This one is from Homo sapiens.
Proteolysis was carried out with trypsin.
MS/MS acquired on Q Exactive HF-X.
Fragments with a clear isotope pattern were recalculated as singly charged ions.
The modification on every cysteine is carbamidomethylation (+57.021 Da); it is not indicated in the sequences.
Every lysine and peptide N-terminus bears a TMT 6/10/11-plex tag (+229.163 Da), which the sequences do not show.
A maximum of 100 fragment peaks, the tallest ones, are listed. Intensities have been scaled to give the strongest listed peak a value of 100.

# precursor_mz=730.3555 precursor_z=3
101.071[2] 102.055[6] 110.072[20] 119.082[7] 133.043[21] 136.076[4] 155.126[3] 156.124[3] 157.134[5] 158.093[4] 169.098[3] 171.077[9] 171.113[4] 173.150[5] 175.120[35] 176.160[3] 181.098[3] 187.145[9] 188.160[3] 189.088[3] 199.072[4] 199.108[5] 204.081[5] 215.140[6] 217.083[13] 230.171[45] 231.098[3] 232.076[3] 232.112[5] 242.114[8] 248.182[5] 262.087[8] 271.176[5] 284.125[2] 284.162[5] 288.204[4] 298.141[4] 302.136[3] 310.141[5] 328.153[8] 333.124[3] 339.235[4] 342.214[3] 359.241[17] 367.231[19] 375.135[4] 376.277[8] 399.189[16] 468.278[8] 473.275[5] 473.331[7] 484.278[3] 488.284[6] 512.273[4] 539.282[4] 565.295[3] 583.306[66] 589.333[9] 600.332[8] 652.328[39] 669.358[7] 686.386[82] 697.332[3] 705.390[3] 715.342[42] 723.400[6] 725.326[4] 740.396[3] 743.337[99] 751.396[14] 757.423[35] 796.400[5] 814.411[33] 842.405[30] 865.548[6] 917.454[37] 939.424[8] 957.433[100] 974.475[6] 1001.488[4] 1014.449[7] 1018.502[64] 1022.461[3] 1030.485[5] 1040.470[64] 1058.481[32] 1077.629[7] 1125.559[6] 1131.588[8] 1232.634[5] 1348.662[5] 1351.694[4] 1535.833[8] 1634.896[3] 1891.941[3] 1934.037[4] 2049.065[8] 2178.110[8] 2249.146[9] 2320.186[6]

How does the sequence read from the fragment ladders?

Converting the precursor at m/z 730.3555 (3+) to neutral mass gives 2188.045 Da.

The y ladder begins at 19.018 (water plus a proton) and is read from the C-terminus:
y1 175.120: +156.102 = R
y2 288.204: +113.084 = L/I
y3 359.241: +71.037 = A
y4 488.284: +129.043 = E
y5 589.333: +101.049 = T
y6 686.386: +97.053 = P
y7 757.423: +71.037 = A
y8 917.454: +160.031 = C(+57.02)
y9 1018.502: +101.048 = T
y10 1131.588: +113.086 = L/I
y11 1232.634: +101.046 = T
From: last y ion; to: whole peptide (MH+); difference: 956.42 = a stretch of undetermined residues

b ions read from the N-terminal end; the starting point is a proton (1.007):
b1 367.231: +366.224 = H with the terminal +229.16
b2 468.278: +101.047 = T
b3 583.306: +115.028 = D
b4 743.337: +160.031 = C(+57.02)
b5 842.405: +99.068 = V
b6 957.433: +115.028 = D
b7 1058.481: +101.048 = T

The peptide HTDCVDTITCAPTEAIR is the match, with a theoretical mass of 2188.046 Da. Note that the steps do not separate L from I.

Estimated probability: 99%
Explained peaks: 175.120 = y1 | 288.204 = y2 | 359.241 = y3 | 488.284 = y4 | 589.333 = y5 | 686.386 = y6 | 757.423 = y7 | 917.454 = y8 | 1018.502 = y9 | 1131.588 = y10 | 1232.634 = y11 | 367.231 = b1 | 468.278 = b2 | 583.306 = b3 | 743.337 = b4 | 842.405 = b5 | 957.433 = b6 | 1058.481 = b7 | 158.093 = y1-17 | 271.176 = y2-17 | 342.214 = y3-17 | 669.358 = y6-17 | 740.396 = y7-17 | 565.295 = b3-18 | 725.326 = b4-18 | 939.424 = b6-18 | 1040.470 = b7-18 | 339.235 = a1 | 715.342 = a4 | 814.411 = a5 | 1030.485 = a7 | 169.098 = internal AP | 171.113 = internal PT-28 | 181.098 = internal PT-18 | 187.145 = internal TI-28 | 189.088 = internal TD-28 | 199.072 = internal TD-18 | 199.108 = internal PT | 204.081 = internal CA-28 | 215.140 = internal TI | 217.083 = internal TD | 231.098 = internal TE | 232.076 = internal CA | 262.087 = internal TC | 284.125 = internal TEA-18 | 302.136 = internal TEA | 310.141 = internal PTE-18 | 328.153 = internal PTE | 333.124 = internal TCA | 375.135 = internal DCV | 399.189 = internal APTE | 512.273 = internal PTEAI | 102.055 = immonium E | 110.072 = immonium H | 133.043 = immonium C(cam) | 230.171 = tag ion